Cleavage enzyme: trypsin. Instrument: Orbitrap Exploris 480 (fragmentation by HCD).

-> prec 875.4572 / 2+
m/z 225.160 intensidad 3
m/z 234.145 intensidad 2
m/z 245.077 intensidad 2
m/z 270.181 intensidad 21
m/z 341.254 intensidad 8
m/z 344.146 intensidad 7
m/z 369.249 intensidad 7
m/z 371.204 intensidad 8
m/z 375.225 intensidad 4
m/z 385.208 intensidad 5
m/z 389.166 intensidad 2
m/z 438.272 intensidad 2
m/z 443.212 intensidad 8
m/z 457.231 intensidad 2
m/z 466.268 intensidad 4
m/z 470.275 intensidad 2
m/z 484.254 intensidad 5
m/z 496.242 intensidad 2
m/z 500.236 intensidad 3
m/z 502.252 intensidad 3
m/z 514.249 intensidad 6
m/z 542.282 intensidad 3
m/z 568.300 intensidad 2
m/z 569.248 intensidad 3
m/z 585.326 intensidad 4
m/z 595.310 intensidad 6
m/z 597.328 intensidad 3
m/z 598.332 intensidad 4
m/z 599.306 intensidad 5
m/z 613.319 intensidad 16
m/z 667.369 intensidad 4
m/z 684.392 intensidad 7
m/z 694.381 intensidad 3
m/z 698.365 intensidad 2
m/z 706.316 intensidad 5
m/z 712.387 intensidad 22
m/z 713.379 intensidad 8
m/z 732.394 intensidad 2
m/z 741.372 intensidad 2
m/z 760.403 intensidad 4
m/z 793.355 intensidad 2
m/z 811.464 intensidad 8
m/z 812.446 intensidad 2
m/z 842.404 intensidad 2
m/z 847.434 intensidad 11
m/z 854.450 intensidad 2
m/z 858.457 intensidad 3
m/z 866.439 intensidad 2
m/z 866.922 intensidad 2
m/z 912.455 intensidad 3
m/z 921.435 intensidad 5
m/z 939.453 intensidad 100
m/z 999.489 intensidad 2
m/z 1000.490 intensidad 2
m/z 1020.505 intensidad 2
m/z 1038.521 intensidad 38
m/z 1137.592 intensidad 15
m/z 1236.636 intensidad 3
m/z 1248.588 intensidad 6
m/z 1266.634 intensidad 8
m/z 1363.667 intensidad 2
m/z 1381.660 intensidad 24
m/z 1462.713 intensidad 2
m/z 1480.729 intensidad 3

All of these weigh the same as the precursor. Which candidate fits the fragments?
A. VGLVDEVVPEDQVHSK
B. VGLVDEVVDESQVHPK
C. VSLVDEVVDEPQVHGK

Answer: A
Number of matched b and y ions: 16 for A, 11 for B and 1 for C.

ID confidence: 0.99
Peak labels: 234.145 (y2); 245.077 (int(DE)); 270.181 (b3); 341.254 (a4); 344.146 (int(VDE)); 369.249 (b4); 371.204 (y3); 385.208 (int(GLVD)); 443.212 (int(VDEV)); 457.231 (int(LVDE)); 466.268 (b5-H2O); 470.275 (y4); 585.326 (a6); 595.310 (b6-H2O); 598.332 (y5); 613.319 (b6); 684.392 (a7); 694.381 (b7-H2O); 706.316 (int(PEDQVH)); 712.387 (b7); 811.464 (b8); 842.404 (y7); 921.435 (y8-H2O); 939.453 (y8); 1020.505 (y9-H2O); 1038.521 (y9); 1137.592 (y10); 1266.634 (y11); 1381.660 (y12); 1462.713 (y13-H2O); 1480.729 (y13)